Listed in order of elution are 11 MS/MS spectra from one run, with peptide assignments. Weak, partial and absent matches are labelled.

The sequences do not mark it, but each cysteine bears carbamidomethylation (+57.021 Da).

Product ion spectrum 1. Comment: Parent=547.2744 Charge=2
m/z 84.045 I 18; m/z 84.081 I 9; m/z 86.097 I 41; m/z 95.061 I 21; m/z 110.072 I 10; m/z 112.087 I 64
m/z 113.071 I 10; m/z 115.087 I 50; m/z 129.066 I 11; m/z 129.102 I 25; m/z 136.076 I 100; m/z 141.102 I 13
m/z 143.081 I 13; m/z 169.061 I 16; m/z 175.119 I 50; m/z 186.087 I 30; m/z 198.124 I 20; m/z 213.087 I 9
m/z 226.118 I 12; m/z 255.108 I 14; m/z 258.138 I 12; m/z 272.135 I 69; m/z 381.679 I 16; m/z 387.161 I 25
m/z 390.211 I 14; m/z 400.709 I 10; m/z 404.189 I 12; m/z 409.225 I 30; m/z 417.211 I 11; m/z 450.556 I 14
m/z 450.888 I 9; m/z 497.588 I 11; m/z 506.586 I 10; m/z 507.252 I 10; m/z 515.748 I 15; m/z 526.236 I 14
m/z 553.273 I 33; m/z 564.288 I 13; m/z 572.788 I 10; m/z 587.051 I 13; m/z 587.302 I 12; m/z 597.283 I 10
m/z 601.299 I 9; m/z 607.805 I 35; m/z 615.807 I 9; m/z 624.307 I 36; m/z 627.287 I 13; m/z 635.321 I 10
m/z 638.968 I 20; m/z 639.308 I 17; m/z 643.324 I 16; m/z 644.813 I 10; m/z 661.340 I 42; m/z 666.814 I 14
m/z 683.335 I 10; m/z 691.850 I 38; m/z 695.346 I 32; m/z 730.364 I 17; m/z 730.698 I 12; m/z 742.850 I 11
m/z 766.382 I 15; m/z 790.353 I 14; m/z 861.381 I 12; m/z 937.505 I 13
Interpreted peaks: none
Proposed peptides: none found
Neutral mass: 1092.534 Da

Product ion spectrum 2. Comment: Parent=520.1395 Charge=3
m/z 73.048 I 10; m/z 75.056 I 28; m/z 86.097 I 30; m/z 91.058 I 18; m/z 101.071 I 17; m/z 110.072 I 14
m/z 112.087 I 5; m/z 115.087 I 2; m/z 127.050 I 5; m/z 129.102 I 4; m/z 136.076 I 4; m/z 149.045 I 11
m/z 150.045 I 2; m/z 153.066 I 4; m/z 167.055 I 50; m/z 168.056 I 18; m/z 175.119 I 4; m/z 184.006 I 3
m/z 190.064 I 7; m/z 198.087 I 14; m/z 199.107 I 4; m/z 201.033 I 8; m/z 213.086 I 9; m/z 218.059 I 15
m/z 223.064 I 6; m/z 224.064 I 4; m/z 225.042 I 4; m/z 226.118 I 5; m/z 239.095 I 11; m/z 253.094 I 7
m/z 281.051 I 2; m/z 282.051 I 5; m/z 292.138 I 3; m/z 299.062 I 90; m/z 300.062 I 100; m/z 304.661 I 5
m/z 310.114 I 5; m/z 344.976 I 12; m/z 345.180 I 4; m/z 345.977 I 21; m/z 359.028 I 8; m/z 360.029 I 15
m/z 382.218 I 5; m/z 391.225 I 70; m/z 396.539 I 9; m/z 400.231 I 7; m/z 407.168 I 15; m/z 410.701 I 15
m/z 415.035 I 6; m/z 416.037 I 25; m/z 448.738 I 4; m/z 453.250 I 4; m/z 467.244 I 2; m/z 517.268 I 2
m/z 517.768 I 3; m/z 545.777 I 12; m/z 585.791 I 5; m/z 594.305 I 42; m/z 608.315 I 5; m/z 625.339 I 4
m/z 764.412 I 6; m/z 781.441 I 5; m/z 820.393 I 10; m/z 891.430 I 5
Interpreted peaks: none
Proposed peptides: unidentified
Neutral mass: 1557.397 Da

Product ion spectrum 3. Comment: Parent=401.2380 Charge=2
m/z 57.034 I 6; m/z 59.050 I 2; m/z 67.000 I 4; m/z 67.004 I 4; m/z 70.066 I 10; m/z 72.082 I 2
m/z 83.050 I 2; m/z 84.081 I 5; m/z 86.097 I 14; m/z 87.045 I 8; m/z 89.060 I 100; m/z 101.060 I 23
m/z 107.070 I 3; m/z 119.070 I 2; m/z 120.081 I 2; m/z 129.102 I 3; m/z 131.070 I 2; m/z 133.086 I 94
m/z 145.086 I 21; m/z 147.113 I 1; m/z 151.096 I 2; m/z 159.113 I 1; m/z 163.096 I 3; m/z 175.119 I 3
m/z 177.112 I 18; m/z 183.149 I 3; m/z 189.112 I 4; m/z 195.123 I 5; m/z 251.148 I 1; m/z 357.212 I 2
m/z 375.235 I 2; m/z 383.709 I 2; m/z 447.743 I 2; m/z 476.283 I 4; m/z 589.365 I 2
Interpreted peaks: none
Proposed peptides: unknown
Neutral mass: 800.461 Da

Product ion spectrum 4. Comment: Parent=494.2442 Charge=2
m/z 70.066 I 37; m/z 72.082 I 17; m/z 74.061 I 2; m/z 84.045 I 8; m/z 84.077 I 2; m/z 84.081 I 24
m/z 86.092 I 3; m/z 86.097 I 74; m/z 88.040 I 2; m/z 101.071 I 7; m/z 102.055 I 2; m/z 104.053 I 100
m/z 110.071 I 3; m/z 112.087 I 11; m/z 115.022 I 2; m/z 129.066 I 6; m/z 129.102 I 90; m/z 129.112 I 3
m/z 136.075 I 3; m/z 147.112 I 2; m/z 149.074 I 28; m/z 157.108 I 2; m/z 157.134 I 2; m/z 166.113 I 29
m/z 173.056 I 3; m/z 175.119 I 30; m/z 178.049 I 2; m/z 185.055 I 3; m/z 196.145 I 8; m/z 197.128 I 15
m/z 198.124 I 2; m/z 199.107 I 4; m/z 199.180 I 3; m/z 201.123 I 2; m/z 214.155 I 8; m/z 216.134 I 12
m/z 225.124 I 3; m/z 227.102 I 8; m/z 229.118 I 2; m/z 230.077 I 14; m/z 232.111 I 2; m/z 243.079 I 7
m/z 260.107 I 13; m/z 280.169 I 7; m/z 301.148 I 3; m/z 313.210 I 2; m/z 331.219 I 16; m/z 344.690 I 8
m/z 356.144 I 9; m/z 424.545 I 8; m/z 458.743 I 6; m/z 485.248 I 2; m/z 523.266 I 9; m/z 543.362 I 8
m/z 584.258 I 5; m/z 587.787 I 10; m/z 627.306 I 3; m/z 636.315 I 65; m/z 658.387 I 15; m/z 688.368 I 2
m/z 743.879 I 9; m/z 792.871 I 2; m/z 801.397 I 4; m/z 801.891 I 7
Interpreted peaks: none
Proposed peptides: none found
Neutral mass: 986.474 Da

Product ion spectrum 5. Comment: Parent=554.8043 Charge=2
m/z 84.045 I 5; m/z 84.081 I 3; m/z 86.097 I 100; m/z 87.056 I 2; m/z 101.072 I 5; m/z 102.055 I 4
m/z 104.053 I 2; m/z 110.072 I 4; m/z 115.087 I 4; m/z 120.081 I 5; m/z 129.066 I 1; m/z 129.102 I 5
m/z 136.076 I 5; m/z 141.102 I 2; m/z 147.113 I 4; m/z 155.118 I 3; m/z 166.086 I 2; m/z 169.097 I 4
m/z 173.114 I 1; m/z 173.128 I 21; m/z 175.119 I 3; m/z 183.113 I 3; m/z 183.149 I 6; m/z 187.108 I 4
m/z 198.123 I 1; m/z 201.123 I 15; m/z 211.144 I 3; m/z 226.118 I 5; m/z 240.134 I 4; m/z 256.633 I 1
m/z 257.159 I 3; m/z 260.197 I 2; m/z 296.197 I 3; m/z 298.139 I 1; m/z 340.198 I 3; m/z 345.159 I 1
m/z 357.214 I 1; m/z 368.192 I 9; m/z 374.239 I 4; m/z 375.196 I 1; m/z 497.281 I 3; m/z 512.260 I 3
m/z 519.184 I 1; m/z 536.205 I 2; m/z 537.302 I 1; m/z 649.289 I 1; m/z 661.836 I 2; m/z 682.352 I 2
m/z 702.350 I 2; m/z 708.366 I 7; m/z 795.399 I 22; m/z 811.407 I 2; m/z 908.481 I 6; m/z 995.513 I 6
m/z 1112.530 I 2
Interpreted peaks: none
Proposed peptides: no confident match
Neutral mass: 1107.594 Da

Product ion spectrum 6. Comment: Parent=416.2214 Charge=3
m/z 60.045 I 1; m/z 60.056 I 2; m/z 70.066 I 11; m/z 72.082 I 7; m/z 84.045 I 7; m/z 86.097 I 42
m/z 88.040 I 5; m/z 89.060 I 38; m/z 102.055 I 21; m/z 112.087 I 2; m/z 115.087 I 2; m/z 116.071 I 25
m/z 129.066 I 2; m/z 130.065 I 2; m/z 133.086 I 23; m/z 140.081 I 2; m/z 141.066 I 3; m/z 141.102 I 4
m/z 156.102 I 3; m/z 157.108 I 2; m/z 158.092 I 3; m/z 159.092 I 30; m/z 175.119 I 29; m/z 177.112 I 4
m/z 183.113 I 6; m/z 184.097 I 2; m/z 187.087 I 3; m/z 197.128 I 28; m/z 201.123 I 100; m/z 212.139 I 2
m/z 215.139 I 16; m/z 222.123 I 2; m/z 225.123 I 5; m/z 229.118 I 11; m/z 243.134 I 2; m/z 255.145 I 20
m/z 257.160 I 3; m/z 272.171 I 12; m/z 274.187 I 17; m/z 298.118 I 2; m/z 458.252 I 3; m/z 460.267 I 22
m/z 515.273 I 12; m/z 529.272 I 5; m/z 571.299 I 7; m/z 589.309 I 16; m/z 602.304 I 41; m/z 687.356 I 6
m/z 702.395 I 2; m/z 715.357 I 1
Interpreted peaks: none
Proposed peptides: unknown
Neutral mass: 1245.642 Da

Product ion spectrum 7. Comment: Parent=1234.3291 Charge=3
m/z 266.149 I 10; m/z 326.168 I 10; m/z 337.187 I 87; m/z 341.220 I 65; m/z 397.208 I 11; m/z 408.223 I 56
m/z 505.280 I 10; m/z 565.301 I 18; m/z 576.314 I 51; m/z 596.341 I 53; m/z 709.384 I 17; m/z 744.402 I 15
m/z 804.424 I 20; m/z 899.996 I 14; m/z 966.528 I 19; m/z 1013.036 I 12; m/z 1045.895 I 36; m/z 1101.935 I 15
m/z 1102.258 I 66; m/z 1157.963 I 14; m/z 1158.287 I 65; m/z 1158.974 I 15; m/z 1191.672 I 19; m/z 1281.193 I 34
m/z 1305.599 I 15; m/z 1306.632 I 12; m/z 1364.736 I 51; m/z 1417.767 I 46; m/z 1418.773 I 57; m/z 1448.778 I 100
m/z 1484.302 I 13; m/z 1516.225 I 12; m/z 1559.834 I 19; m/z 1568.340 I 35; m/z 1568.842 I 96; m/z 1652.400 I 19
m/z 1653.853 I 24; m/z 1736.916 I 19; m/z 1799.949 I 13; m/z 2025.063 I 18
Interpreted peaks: none
Proposed peptides: unknown
Neutral mass: 3699.965 Da

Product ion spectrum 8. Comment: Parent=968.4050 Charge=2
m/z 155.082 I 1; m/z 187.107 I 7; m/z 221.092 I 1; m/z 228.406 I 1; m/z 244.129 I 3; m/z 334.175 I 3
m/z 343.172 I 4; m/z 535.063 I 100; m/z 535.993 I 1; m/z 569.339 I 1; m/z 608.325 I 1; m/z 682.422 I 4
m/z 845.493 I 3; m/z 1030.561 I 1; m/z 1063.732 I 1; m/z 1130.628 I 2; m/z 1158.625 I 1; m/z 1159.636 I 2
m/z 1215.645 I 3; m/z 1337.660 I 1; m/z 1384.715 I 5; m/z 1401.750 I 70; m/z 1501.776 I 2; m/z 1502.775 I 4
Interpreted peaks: none
Proposed peptides: unidentified
Neutral mass: 1934.795 Da

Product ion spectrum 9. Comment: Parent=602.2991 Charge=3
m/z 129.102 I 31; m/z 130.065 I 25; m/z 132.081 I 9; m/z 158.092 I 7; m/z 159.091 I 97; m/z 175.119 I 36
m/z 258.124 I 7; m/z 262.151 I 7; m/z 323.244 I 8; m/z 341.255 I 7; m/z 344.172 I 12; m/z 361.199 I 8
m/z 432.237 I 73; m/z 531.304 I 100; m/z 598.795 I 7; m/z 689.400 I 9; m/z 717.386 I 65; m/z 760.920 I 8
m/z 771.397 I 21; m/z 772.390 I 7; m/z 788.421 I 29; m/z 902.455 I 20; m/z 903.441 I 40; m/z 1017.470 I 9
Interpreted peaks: none
Proposed peptides: unidentified
Neutral mass: 1803.875 Da
Several fragments fit a peptide of similar m/z: KIVSDGNGMNAWVAWR, 3+, precursor 601.97. Ions: y1 175.119, b3 341.255, y2 361.199, y3 432.237, y4 531.304, y5 717.386, b8 771.397, y6 788.421

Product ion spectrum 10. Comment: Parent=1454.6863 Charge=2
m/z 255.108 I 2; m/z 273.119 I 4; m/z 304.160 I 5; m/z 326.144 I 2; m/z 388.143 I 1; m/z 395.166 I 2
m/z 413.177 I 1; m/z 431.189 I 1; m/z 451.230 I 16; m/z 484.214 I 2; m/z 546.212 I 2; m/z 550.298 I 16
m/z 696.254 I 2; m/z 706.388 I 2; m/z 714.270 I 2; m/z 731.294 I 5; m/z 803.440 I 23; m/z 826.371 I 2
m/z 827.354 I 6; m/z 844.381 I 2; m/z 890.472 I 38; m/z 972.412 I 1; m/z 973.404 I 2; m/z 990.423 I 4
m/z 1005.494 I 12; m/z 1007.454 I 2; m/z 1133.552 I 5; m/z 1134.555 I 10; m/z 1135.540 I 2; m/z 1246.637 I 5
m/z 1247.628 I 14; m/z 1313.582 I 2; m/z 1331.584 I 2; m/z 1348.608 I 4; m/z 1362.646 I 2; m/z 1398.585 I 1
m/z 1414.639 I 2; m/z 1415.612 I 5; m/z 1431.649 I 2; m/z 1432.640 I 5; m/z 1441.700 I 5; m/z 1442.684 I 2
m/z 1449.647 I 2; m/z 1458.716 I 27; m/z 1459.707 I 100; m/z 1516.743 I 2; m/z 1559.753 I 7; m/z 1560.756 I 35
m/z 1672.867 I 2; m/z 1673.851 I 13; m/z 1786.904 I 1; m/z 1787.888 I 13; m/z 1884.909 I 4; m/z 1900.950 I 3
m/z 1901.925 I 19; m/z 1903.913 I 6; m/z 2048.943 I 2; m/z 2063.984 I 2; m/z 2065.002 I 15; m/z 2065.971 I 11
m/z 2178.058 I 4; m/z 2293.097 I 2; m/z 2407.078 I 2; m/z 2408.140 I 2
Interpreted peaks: none
Proposed peptides: unassigned
Neutral mass: 2907.358 Da
Several fragments fit a peptide of similar m/z: ANSASANDLYNNLTPDLQDSPGVVFER, 2+, precursor 1454.19. Ions: b3 273.119, y2 304.160, b5 431.189, y3 451.230, y4 550.298, y6 706.388, b8 731.294, y7 803.440, b9 844.381, y8 890.472, y9 1005.494, y10 1133.552, y11 1246.637, b13 1348.608, y13 1458.716, y16 1786.904, y17 1900.950

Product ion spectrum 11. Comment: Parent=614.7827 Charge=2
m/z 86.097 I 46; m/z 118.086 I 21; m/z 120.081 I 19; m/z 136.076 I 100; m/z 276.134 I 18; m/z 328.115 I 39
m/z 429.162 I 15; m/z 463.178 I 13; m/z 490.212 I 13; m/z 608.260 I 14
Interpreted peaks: none
Proposed peptides: no peptide assigned
Neutral mass: 1227.551 Da

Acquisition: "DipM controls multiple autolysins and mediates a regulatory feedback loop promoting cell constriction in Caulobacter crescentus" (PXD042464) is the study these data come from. In terms of species, the sample is from Caulobacter vibrioides. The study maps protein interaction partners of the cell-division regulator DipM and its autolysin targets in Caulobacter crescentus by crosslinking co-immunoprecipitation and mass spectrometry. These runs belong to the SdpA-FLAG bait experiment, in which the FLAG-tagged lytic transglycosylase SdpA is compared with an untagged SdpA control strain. Experimental condition: strain: NA1000 derivative; material: cells; extract: anti-FLAG co-immunoprecipitation after formaldehyde crosslinking. Peptides were generated by digestion with trypsin. The mass spectrometer used was Q Exactive Plus, with HCD as the fragmentation method.